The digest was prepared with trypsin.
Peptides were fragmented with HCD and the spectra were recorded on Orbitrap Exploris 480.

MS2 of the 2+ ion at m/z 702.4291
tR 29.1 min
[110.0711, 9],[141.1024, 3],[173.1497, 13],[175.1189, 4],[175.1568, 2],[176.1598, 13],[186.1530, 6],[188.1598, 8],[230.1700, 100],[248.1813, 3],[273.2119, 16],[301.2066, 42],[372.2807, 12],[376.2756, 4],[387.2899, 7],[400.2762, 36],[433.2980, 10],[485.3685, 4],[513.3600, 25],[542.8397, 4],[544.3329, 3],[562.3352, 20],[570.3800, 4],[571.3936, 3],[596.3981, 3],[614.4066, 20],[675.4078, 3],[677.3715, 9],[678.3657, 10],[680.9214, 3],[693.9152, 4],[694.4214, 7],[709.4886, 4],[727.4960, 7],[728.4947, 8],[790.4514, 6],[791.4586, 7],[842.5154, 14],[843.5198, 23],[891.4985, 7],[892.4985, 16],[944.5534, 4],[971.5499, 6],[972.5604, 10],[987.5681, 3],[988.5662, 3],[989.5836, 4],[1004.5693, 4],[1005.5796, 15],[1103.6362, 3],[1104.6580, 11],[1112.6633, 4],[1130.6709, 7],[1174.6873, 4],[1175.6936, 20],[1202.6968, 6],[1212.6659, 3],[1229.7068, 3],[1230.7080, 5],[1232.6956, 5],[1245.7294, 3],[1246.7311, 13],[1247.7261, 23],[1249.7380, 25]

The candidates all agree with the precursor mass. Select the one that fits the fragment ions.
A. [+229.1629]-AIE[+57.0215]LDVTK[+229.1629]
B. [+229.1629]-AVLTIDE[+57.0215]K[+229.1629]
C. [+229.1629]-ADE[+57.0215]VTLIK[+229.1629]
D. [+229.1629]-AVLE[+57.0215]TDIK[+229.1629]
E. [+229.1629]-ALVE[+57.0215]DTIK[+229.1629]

B - [+229.1629]-AVLTIDE[+57.0215]K[+229.1629].

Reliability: 90%
Annotated peaks:
| m/z | ion |
|---|---|
| 376.2756 | y1 +K[+229.1629] |
| 562.3352 | y2 +E[+57.0215] |
| 677.3715 | y3 +D |
| 790.4514 | y4 +I |
| 891.4985 | y5 +T |
| 1004.5693 | y6 +L |
| 1103.6362 | y7 +V |
| 301.2066 | b1 +[+229.1629]-A |
| 400.2762 | b2 +V |
| 513.3600 | b3 +L |
| 614.4066 | b4 +T |
| 727.4960 | b5 +I |
| 842.5154 | b6 +D |
| 544.3329 | y2-H2O |
| 987.5681 | y6-NH3 |
| 596.3981 | b4-H2O |
| 709.4886 | b5-H2O |
| 273.2119 | a1 |
| 372.2807 | a2 |
| 485.3685 | a3 |
| 693.9152 | precursor-NH3++ |
| 230.1700 | intact tag |